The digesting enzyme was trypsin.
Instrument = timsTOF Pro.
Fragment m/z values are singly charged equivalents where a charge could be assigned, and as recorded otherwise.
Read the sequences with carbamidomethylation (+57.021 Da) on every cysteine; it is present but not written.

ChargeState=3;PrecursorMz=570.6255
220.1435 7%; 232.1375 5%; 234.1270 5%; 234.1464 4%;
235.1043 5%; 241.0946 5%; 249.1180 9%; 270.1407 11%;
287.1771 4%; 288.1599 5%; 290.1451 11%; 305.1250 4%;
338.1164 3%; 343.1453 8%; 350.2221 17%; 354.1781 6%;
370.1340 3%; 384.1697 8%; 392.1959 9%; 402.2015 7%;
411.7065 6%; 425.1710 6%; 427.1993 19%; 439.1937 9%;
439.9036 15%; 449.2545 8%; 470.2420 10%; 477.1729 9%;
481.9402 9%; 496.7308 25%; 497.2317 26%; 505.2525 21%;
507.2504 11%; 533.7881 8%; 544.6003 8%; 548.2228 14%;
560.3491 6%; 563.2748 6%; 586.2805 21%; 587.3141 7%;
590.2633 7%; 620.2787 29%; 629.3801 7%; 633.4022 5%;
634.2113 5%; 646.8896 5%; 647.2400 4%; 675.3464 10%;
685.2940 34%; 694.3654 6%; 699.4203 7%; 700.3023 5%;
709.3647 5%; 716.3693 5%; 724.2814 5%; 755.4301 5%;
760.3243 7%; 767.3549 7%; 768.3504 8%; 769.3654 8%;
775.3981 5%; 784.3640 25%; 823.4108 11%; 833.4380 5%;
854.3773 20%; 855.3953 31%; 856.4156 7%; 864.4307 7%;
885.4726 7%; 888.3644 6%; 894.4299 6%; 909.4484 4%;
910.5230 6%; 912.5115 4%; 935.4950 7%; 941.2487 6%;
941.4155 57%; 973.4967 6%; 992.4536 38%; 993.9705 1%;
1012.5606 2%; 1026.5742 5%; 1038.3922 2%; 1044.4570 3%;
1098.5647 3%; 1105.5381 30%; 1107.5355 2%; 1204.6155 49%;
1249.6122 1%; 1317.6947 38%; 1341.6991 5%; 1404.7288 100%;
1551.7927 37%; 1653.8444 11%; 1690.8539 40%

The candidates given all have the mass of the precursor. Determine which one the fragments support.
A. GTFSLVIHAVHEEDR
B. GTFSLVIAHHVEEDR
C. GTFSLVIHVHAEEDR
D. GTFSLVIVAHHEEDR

The peptide is GTFSLVIHAVHEEDR (A). Matching b and y ions: 13 for A, 10 for B, 10 for C and 11 for D.

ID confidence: very strong
Matched peaks:
| m/z | ion |
|---|---|
| 290.1451 | y2 |
| 548.2228 | y4 |
| 685.2940 | y5 |
| 343.1453 | y5++ |
| 784.3640 | y6 |
| 855.3953 | y7 |
| 992.4536 | y8 |
| 496.7308 | y8++ |
| 1105.5381 | y9 |
| 1204.6155 | y10 |
| 1317.6947 | y11 |
| 1404.7288 | y12 |
| 1551.7927 | y13 |
| 384.1697 | y6-NH3++ |
| 694.3654 | y12-NH3++ |
| 587.3141 | b6-H2O |
| 497.2317 | y8++ M+1 |